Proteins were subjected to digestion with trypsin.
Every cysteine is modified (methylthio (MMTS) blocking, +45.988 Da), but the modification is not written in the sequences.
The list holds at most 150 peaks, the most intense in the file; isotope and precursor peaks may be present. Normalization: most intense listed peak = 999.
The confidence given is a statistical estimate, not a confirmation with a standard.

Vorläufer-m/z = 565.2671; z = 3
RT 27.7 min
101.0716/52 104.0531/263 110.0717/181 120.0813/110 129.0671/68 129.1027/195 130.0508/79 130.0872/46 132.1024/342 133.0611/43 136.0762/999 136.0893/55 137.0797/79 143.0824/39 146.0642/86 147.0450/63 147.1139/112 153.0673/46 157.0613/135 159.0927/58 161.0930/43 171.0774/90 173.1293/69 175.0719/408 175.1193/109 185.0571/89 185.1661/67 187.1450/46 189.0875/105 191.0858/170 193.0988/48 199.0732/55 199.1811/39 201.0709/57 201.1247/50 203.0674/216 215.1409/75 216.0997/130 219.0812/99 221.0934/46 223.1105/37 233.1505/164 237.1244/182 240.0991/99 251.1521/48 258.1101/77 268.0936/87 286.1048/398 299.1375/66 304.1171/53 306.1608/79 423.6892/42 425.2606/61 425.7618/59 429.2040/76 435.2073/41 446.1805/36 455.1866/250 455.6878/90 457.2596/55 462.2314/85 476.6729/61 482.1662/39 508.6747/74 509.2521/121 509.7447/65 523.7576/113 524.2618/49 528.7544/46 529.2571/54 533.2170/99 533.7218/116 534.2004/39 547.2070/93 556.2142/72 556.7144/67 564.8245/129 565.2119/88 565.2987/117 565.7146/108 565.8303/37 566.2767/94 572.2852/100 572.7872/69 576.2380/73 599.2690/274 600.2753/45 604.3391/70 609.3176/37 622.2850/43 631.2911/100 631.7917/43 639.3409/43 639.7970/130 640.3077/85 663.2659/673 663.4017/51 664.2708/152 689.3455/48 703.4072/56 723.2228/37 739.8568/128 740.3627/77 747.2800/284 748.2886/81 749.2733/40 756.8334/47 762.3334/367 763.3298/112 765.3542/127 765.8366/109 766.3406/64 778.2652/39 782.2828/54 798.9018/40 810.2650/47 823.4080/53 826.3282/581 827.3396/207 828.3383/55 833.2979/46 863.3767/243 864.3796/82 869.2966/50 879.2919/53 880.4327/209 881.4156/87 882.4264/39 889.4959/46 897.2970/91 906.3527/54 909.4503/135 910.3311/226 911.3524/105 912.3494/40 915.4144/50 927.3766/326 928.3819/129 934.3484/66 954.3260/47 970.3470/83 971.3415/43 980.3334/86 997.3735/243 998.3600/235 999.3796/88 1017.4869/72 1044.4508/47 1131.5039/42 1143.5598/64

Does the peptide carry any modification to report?
No.

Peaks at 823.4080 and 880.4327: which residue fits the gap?
The gap equals 57.0247 and corresponds to glycine (G), which has a residue mass of 57.0215.

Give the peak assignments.
175.1193,y1+
306.1608,y2+
435.2073,y3+
823.4080,y7+
880.4327,y8+
1017.4869,y9+
509.2521,y9++
639.7970,y11++
689.3455,y12++
739.8568,y13++
216.0997,b2+
863.3767,y8-NH3+
631.2911,y11-NH3++
199.0732,b2-NH3+
299.1375,b3-H2O+
104.0531,Imm-M
110.0717,Imm-H
120.0813,Imm-F
631.7917,y11-NH3++ iso1
740.3627,y13++ iso1
864.3796,y8-NH3+ iso1

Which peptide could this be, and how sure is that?
TNTVFNHGSSTIEMR, 0.90

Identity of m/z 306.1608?
That peak, m/z 306.1608, is y2+: the last 2 residues (MR), charge 1+.